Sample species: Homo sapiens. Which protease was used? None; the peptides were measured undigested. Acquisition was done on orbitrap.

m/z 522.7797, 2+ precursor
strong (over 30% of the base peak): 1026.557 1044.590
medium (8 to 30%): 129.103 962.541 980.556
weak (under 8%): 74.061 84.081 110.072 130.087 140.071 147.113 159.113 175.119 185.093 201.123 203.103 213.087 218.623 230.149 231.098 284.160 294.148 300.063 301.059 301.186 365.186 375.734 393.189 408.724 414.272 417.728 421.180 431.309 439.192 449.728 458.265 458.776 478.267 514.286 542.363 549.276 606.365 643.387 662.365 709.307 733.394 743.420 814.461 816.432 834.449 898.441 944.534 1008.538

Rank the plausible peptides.
ETAHKLAM[+15.9949]K (confidence 0.99)

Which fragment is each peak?
74.061 [immonium T]; 84.081 [immonium K-NH3]; 110.072 [immonium H]; 129.103 [y1-H2O]; 130.087 [y1-NH3]; 147.113 [y1]; 203.103 [a2]; 213.087 [b2-H2O]; 230.149 [y2-CH4SO]; 231.098 [b2]; 294.148 [y2]; 301.186 [y3-CH4SO]; 365.186 [y3]; 414.272 [y4-CH4SO]; 421.180 [b4-H2O]; 439.192 [b4]; 449.728 [b8^2+]; 458.265 [y8^2+]; 478.267 [y4]; 542.363 [y5-CH4SO]; 549.276 [b5-H2O]; 606.365 [y5]; 662.365 [b6-H2O]; 733.394 [b7-H2O]; 743.420 [y6]; 814.461 [y7]; 834.449 [b8-CH4SO]; 898.441 [b8]

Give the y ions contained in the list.
y1, y2, y3, y4, y5, y6, y7 and y8.

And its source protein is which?
Syntaxin-binding protein 6 (STXBP6, Q8NFX7), residues 199 to 207.

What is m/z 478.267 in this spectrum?
m/z 478.267 is labelled y4, which refers to the last 4 residues (LAMK), charge 1+.